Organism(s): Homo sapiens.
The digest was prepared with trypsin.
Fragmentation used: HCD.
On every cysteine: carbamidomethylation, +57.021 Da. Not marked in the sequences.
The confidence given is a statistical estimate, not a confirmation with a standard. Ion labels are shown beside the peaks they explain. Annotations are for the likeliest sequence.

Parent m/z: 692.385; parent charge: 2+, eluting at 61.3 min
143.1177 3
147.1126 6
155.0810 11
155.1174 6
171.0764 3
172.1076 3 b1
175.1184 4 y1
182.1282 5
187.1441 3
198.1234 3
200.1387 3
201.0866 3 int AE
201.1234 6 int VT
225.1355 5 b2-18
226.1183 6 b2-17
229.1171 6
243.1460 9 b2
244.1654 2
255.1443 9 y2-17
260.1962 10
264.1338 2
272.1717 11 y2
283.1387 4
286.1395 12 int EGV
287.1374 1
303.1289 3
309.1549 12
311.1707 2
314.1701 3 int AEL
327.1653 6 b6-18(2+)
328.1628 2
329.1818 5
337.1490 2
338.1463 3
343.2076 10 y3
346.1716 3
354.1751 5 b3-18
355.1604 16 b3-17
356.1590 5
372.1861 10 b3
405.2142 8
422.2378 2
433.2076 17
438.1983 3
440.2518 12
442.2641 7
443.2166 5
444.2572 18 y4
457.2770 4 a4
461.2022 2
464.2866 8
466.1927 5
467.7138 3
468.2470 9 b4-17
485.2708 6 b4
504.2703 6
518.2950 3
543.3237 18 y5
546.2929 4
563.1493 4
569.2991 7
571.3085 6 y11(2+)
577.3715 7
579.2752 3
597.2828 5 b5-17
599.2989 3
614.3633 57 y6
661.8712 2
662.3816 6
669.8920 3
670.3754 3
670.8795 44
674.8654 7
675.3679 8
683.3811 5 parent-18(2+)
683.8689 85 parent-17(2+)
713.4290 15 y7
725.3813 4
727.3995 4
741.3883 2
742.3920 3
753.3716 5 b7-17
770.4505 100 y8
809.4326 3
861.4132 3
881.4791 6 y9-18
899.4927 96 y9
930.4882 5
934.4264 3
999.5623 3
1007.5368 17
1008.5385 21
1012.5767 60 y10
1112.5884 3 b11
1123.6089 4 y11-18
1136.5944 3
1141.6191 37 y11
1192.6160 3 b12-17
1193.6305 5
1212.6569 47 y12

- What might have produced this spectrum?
  [Carbamyl]-KAELEGVAVTAPR (99%)

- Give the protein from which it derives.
  Coiled-coil domain-containing protein 9 (CCDC9, Q9Y3X0), residues 44 to 56.